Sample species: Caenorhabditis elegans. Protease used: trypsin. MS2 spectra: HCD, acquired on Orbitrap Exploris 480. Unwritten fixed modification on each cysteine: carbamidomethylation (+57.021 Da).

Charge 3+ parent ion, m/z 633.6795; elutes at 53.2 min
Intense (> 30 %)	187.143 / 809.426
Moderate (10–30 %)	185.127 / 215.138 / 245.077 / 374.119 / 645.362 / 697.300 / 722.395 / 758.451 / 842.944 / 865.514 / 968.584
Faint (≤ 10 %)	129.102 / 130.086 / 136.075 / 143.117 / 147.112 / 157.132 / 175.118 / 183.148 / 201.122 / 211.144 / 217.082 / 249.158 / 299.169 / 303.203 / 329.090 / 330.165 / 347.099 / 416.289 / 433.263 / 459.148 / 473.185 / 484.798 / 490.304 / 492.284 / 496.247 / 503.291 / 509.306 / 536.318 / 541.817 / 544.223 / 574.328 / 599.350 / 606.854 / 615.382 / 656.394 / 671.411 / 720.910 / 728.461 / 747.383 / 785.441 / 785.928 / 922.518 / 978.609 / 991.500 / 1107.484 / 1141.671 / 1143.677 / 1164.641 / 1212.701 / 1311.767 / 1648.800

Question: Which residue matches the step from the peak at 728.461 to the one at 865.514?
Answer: The two peaks differ by 137.053; this matches histidine (H), residue mass 137.059.

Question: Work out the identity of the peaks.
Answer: 147.112 is y1; 303.203 is y3; 416.289 is y4; 615.382 is y6; 728.461 is y7; 865.514 is y8; 433.263 is y8^2; 978.609 is y9; 1141.671 is y10; 1212.701 is y11; 606.854 is y11^2; 1311.767 is y12; 656.394 is y12^2; 720.910 is y13^2; 785.441 is y14^2; 842.944 is y15^2; 215.138 is b2; 330.165 is b3; 129.102 is y1-H2O; 130.086 is y1-NH3; 187.143 is a2; 157.132 is LA-CO internal; 185.127 is LA internal; 217.082 is DE-CO internal; 245.077 is DE internal; 299.169 is QLG internal; 374.119 is DEE internal; 473.185 is DEEV internal; 136.075 is imm. Y

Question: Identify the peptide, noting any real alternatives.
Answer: TLDEEVAYLHLAQLGVK
Conf.: confident, 99%
Other candidates: none in contention

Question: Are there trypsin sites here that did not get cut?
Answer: No missed cleavages.

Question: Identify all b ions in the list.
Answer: b2 and b3.

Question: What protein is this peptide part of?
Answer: Adenosylhomocysteinase (ahcy-1, P27604), residues 394 to 410.